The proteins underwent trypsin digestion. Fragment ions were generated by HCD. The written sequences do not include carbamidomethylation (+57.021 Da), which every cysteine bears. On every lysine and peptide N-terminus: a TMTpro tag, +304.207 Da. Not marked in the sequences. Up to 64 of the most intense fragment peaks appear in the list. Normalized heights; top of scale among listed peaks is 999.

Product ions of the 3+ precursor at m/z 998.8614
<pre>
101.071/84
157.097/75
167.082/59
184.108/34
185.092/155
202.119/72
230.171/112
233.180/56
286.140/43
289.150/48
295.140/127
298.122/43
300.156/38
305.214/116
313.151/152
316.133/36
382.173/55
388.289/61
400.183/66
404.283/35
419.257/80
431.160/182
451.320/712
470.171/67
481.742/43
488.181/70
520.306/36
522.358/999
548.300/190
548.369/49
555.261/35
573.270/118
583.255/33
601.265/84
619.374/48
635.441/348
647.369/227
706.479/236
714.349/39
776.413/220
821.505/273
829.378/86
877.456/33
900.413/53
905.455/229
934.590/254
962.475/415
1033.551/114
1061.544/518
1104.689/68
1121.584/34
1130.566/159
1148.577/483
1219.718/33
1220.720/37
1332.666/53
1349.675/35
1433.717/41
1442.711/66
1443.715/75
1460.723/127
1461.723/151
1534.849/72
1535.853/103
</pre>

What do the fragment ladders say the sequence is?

Converting the precursor at m/z 998.8614 (3+) to neutral mass gives 2993.562 Da.

y ions read from the C-terminal end; the starting point is water plus a proton (19.018):
y1 451.320: +432.302 = K(+304.21)
y2 522.358: +71.038 = A
y3 635.441: +113.083 = L/I
y4 706.479: +71.038 = A
y5 821.505: +115.026 = D
y6 934.590: +113.085 = L/I
y8 1104.689: +170.099 = a gap (could be A + V, or G + L/I, in either order)
y9 1219.718: +115.029 = D
y? 1534.849: +315.131 = a gap (could be E + W, in either order)
Gap from the last y ion to MH+: 1459.72 = a gap of unknown composition

Reading from the N-terminal end, the b series starts at a proton (1.007):
b1 419.257: +418.250 = N with the terminal +304.21
b2 548.300: +129.043 = E
b3 647.369: +99.069 = V
b4 776.413: +129.044 = E
b5 905.455: +129.042 = E
b6 962.475: +57.020 = G
b7 1061.544: +99.069 = V
b8 1148.577: +87.033 = S
b10 1332.666: +184.089 = a gap (could be P + S, in either order)
b11 1460.723: +128.057 = Q

Result: NEVEEGVS<184.089>Q<315.131>D<170.099>LDALAK, incomplete where a mass is shown. L is written for L/I.

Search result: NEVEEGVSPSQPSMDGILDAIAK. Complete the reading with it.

The gap of 184.089 is PS, calculated 184.085.
The gap of 315.131 is PSM, calculated 315.125.
The gap of 170.099 is GI, calculated 170.106.
Its calculated mass is 2993.551 Da, and the precursor gives 2993.562.

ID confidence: 99%
Annotation: immonium Q at 101.071 | int GV at 157.097 | int SP-H2O at 167.082 | int SP at 185.092 | int EGV at 286.140 | int PSQ-H2O at 295.140 | int PSM-H2O at 298.122 | int LDA at 300.156 | intact tag at 305.214 | int PSQ at 313.151 | int PSM at 316.133 | int SPSQ at 400.183 | b1 at 419.257 | int PSMD at 431.160 | y1 at 451.320 | int PSMDG at 488.181 | a2 at 520.306 | y2 at 522.358 | b2 at 548.300 | int PSMDGI at 601.265 | a3 at 619.374 | y3 at 635.441 | b3 at 647.369 | y4 at 706.479 | b4 at 776.413 | y5 at 821.505 | a5 at 877.456 | b5 at 905.455 | y6 at 934.590 | b6 at 962.475 | a7 at 1033.551 | b7 at 1061.544 | y8 at 1104.689 | b8-H2O at 1130.566 | b8 at 1148.577 | y9 at 1219.718 | y9 13C at 1220.720 | b10 at 1332.666 | b11-H2O at 1442.711 | b11-H2O 13C at 1443.715 | b11 at 1460.723 | b11 13C at 1461.723 | y12 at 1534.849 | y12 13C at 1535.853